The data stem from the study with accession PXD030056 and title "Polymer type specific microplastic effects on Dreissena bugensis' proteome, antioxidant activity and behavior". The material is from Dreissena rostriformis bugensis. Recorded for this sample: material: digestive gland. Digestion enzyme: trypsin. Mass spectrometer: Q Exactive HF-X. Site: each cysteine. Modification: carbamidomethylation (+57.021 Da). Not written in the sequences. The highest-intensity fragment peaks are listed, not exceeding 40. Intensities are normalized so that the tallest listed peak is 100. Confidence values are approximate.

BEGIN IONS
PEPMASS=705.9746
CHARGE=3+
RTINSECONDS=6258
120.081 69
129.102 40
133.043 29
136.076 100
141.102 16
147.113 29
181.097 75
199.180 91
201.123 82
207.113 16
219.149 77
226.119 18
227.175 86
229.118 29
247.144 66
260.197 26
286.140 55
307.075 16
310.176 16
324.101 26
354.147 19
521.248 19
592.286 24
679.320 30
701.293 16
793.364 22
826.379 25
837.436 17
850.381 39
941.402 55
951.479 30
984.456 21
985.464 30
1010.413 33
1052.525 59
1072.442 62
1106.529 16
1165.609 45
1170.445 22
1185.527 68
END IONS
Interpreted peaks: y4 (521.248), y5 +A (592.286), y6 +S (679.320), y7 +N (793.364), y8 +G (850.381), y9 +C (1010.413), y10 +C (1170.445), b2 +DL (229.118), b3 +G (286.140), b10 (1106.529), a2 (201.123), imm C(cam) (133.043), imm Y (136.076)
Sequences that fit:
#1 DLGVEYVGLCCGNSANMTR, probability 90%
Formula: C85H138N26O31S3
Calculated monoisotopic mass: 2114.9183 Da
Error: -7.7 ppm
Backbone bonds with an ion: 9 of 18
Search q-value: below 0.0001
Protein: Hcy-binding domain-containing protein (DPMN_160246, A0A9D4INK9)
Measured neutral mass: 2114.902 Da
Probable second peptide in the scan: FVITNADEYVLK, 2+, precursor 706.38. Ions: y1 (147.113), b2 (247.144), y2 (260.197), y7 (837.436), y8 (951.479), y9 (1052.525), y10 (1165.609)